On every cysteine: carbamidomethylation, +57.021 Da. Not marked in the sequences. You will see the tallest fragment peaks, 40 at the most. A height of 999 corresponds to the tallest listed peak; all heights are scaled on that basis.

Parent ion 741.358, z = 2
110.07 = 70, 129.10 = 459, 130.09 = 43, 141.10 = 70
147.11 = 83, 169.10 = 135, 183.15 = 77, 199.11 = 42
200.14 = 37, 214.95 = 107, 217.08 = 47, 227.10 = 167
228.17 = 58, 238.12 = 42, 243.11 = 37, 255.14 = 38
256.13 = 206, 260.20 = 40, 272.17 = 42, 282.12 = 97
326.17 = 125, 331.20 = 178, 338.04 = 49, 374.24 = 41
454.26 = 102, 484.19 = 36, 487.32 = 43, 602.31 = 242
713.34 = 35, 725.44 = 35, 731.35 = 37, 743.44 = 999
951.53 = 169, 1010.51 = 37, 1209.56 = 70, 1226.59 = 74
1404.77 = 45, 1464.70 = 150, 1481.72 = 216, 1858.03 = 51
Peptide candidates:
* SEPASPIS[Dehydrated]EPSSPSK [very weak]
* SEPAS[Dehydrated]PISEPSSPSK [very weak]
Measured neutral mass: 1480.701 Da
What each peak is (first sequence): y1 (147.11); y3 (331.20); y6 (602.31); y7 (731.35); y10 (1010.51); b2 (217.08); y1-H2O (129.10); y1-NH3 (130.09); y7-H2O (713.34)

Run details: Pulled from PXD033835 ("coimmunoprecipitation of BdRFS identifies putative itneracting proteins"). The specimen is from Brachypodium distachyon. Sample details: material: leaf; health: healthy; extract: co-immunoprecipitation eluate, in-gel trypsin digest. Enzyme: trypsin. Acquisition instrument: Q Exactive HF. These are deconvoluted peaks, so an ion of higher charge, the precursor included, can appear at its 1+ m/z.